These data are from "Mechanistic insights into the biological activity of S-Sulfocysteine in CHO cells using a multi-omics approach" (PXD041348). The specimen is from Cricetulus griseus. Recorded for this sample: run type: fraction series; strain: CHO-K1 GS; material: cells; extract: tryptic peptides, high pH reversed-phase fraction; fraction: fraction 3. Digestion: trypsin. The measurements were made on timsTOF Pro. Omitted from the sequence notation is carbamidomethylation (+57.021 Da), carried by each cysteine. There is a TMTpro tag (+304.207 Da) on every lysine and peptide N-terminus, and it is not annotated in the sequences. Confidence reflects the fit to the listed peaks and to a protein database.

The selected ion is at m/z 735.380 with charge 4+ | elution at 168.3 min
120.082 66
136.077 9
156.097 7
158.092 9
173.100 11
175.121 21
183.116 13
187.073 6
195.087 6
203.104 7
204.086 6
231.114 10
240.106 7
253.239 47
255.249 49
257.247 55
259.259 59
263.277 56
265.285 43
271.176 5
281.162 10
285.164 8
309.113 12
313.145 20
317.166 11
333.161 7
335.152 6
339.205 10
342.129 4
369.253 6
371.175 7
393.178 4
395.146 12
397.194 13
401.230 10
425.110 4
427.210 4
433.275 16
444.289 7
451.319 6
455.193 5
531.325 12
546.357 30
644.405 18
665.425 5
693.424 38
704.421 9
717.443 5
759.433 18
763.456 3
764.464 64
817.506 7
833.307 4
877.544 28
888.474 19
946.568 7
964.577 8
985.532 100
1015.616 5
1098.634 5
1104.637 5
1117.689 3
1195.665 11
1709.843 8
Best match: QLFALSCAAEEQGMLPEDLSGVIR (prob. 99%)
Molecular formula: C121[13C]7H209N31[15N]2O41S2; Monoisotopic mass: 2937.4901 Da; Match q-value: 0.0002; Measured neutral mass: 2937.491 Da
Peak labels: 985.532 = y9 | 120.082 = Imm-F | 764.464 = b4 | 693.424 = b3 | 546.357 = b2 | 877.544 = b5 | 175.121 = y1 | 888.474 = y8 | 759.433 = y7 | 644.405 = y6 | 433.275 = b1 | 531.325 = y5 | 1195.665 = b8 | 158.092 = y1-NH3 | 1709.843 = b13 | 964.577 = b6 | 444.289 = y4 | 946.568 = b6-H2O | 665.425 = a3 | 271.176 = y2-NH3 | 1098.634 = y10 | 342.129 = int PED